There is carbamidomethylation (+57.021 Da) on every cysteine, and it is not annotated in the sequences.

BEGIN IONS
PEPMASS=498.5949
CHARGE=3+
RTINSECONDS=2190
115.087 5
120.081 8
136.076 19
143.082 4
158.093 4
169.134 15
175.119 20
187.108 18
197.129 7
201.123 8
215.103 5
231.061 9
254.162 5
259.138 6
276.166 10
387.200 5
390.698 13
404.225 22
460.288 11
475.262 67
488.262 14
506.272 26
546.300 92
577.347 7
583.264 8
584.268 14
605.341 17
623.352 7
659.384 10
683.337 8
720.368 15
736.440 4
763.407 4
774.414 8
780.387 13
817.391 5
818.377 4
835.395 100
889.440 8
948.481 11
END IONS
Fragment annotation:
  175.119 y1
  276.166 y2
  404.225 y3
  475.262 y4
  546.300 y5
  659.384 y6
  774.414 y7
  889.440 y8
  506.272 b4
  605.341 b5
  720.368 b6
  835.395 b7
  948.481 b8
  158.093 y1-NH3
  259.138 y2-NH3
  387.200 y3-NH3
  488.262 b4-H2O
  817.391 b7-H2O
  577.347 a5
  115.087 AA-CO internal
  143.082 AA internal
  187.108 VD-CO internal
  201.123 TV internal
  215.103 VD internal
  231.061 DD internal
  120.081 imm F
Candidates, best first:
* RTFTVDDLAAQTR (confidence 99%)
Formula: C63H104N20O22
Monoisotopic mass: 1492.7634 Da
Error: -0.4 ppm
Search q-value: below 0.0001
Measured neutral mass: 1492.763 Da
Order not fixed by the main ion series: R1-T4

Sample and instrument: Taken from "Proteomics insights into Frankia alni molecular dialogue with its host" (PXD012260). The sample originates from Frankia alni ACN14a. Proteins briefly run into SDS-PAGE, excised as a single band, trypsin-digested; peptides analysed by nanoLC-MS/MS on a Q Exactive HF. Sample details: strain: ACN14a. Digestion protease: trypsin.